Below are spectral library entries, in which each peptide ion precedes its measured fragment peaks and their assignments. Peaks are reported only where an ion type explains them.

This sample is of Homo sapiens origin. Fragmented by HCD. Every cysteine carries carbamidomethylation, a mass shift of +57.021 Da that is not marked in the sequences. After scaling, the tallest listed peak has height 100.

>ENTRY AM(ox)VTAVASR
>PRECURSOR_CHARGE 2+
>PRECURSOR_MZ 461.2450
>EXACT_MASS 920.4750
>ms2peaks
155.082 ... 13 "b2-64"
158.092 ... 2 "y1-17"
175.119 ... 11 "y1"
183.113 ... 3 "internal VT-18"
201.124 ... 4 "internal VT"
219.080 ... 42 "b2"
219.116 ... 7 "internal M(ox)V-28"
245.124 ... 5 "y2-17"
247.111 ... 3 "internal M(ox)V"
254.150 ... 9 "b3-64"
262.151 ... 4 "y2"
272.160 ... 5 "internal VTA"
316.162 ... 6 "y3-17"
318.148 ... 5 "b3"
333.188 ... 10 "y3"
343.197 ... 4 "internal TAVA"
355.198 ... 3 "b4-64"
371.228 ... 2 "internal VTAV"
415.231 ... 2 "y4-17"
429.245 ... 9 "p-64(2+)"
432.256 ... 13 "y4"
503.293 ... 30 "y5"
586.332 ... 5 "y6-18"
604.341 ... 79 "y6"
685.399 ... 6 "y7-18"
703.409 ... 100 "y7"
Probability: 0.99

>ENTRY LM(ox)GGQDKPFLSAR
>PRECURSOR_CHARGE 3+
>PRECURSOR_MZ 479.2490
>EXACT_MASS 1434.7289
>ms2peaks
175.119 ... 9 "y1"
197.128 ... 12 "b2-64"
217.134 ... 6 "internal PF-28"
243.109 ... 5 "internal GGQ"
244.129 ... 7 "internal DK"
245.128 ... 6 "internal PF"
261.126 ... 10 "b2"
333.188 ... 17 "y3"
345.700 ... 16 "y6(2+)"
358.135 ... 10 "internal GGQD"
409.747 ... 6 "y7(2+)"
446.272 ... 19 "y4"
457.917 ... 10 "p-64(3+)"
522.780 ... 5 "y9-17(2+)"
554.255 ... 5 "b6-64"
559.801 ... 6 "y10(2+)"
579.802 ... 5 "y11-17(2+)"
588.312 ... 55 "y11(2+)"
593.342 ... 19 "y5"
629.830 ... 22 "y12-64(2+)"
661.829 ... 23 "y12(2+)"
690.393 ... 100 "y6"
818.486 ... 10 "y7"
933.513 ... 9 "y8"
Probability: 0.99